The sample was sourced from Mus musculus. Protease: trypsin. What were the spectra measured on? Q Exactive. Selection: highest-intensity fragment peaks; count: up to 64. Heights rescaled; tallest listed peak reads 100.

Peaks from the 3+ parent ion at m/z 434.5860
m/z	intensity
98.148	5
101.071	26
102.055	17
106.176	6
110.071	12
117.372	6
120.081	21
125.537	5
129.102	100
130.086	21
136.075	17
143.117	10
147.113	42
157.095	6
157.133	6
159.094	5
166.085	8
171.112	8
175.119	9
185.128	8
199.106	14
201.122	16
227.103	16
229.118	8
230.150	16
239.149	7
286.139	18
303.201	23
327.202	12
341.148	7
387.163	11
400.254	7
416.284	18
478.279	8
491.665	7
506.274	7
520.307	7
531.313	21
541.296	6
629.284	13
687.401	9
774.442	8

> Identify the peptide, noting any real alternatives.
TKGLQSGVDIGVK (99%)

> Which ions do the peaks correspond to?
ion	m/z
Imm-Q	101.071
y1-H2O	129.102
y1-NH3	130.086
y1	147.113
b2	230.150
internal-DIG	286.139
y3	303.201
b4	400.254
y4	416.284
y5	531.313
y7	687.401

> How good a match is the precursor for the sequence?
That is an error of +0.8 ppm, since the calculated m/z is 434.5856.

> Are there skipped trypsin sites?
Missed sites: 1, after K2.

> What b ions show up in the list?
b2 and b4.